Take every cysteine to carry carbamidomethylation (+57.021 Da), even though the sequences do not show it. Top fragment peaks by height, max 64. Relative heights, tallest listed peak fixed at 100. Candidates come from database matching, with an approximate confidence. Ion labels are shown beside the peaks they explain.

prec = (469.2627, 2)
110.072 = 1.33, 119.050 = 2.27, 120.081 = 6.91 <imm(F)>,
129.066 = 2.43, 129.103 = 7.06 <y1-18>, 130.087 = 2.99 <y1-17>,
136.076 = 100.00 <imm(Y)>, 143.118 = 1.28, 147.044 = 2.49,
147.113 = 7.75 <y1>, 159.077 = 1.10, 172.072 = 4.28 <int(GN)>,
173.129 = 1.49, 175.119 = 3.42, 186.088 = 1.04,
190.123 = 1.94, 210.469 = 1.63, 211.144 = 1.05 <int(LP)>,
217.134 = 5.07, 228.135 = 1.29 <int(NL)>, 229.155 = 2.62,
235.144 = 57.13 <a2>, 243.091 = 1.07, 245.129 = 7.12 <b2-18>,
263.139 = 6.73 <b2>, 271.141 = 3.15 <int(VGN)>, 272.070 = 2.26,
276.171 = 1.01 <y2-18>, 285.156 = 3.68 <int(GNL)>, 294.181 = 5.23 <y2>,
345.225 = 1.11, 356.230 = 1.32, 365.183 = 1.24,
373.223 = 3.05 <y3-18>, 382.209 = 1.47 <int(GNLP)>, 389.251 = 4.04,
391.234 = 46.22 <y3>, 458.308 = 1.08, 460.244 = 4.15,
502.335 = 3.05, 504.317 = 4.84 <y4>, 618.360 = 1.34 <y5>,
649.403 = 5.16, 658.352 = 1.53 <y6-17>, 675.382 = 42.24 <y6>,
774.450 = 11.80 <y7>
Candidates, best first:
1. YVGNLPFK (0.99)
Modified residues: none
Elemental formula: C46H68N10O11
Mass error: +4.2 ppm
Matched intensity: 86%
Bonds covered: 7 of 7
Measured neutral mass: 936.511 Da
Termini: one end was not made by the enzyme

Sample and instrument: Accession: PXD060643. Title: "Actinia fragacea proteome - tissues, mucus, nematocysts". organism=Actinia fragacea. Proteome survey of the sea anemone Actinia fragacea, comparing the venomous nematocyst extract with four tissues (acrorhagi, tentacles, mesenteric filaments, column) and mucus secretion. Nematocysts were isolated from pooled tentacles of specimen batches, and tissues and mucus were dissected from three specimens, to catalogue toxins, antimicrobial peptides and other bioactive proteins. Conditions of this sample: extract: SDT buffer protein extract, trypsin digest. Protein cleavage by trypsin. Spectra from Q Exactive HF, fragmentation method HCD.